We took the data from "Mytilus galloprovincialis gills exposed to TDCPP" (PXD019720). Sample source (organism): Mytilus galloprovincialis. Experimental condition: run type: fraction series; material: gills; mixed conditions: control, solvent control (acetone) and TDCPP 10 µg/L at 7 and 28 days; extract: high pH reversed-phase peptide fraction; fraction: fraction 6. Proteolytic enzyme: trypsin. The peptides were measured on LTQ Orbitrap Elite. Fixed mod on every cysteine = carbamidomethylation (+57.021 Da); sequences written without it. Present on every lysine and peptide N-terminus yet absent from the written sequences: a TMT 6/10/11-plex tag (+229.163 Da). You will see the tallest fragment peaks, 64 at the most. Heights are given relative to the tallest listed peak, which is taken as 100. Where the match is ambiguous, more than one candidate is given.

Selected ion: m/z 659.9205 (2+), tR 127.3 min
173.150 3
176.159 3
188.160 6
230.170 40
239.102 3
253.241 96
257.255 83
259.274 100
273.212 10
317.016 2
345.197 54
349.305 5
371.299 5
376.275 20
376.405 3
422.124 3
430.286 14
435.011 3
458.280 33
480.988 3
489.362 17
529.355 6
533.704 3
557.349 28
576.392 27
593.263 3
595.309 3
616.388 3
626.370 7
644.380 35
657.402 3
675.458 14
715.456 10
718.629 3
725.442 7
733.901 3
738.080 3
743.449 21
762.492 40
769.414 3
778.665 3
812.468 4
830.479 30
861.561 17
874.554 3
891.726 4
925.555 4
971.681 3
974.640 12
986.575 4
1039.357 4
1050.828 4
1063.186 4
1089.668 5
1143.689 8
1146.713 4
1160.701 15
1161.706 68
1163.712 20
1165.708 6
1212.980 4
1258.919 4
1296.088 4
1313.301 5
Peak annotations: 376.28 -> y1 +K, 489.36 -> y2 +L, 576.39 -> y3 +S, 675.46 -> y4 +V, 762.49 -> y5 +S, 861.56 -> y6 +V, 974.64 -> y7 +I, 345.20 -> b1 +D, 458.28 -> b2 +I, 557.35 -> b3 +V, 644.38 -> b4 +S, 743.45 -> b5 +V, 830.48 -> b6 +S, 626.37 -> b4-H2O, 725.44 -> b5-H2O, 812.47 -> b6-H2O, 925.56 -> b7-H2O, 430.29 -> a2, 529.36 -> a3, 616.39 -> a4, 715.46 -> a5, 230.17 -> whole tag
Possible identities:
  DIVSVSLK [0.99]
PTMs: only the fixed ones; Error: -0.7 ppm; Cleavages seen: 7 of 7; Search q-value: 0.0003; Species: Mytilus galloprovincialis; Residues whose order the peaks leave open: none